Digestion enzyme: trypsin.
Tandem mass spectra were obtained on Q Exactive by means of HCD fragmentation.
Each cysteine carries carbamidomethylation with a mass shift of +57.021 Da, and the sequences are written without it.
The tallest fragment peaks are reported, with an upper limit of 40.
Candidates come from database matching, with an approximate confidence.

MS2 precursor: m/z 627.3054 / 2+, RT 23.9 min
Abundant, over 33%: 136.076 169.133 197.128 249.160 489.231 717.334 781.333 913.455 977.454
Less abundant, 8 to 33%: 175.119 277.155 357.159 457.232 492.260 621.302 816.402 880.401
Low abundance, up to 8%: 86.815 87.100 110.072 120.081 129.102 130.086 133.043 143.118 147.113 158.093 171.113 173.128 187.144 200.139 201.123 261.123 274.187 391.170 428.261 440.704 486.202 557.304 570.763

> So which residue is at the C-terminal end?
R, that is, arginine.

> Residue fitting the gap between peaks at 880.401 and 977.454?
The separation is 97.053, consistent with proline (P) at residue mass 97.053.

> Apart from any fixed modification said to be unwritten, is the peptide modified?
Yes. To report: oxidation on M8.

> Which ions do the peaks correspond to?
| m/z | ion |
|---|---|
| 175.119 | y1+ +R |
| 274.187 | y2+ +V |
| 492.260 | y4+ +AM(ox) |
| 621.302 | y5+ +E |
| 781.333 | y6+ +C |
| 391.170 | y6++ |
| 880.401 | y7+ +V |
| 440.704 | y7++ |
| 977.454 | y8+ +P |
| 489.231 | y8++ |
| 570.763 | y9++ +Y |
| 277.155 | b2+ +IY |
| 158.093 | y1-NH3+ |
| 428.261 | y4-CH4SO+ |
| 557.304 | y5-CH4SO+ |
| 717.334 | y6-CH4SO+ |
| 816.402 | y7-CH4SO+ |
| 913.455 | y8-CH4SO+ |
| 457.232 | y8-CH4SO++ |
| 249.160 | a2+ |
| 169.133 | int(PV-CO) |
| 197.128 | int(PV) |
| 261.123 | int(YP) |
| 357.159 | int(PVC) |
| 486.202 | int(PVCE) |
| 133.043 | Imm-C(cam) |
| 136.076 | Imm-Y |

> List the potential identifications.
{"IYPVCEAM(ox)VR": "99%"}

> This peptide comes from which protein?
Chorismate synthase (aroC, A3DDD8, Acetivibrio thermocellus), residues 358 to 367.

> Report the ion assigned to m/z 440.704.
Assignment for m/z 440.704: y7++, i.e. the last 7 residues (VCEAMVR), charge 2+.

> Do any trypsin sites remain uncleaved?
None.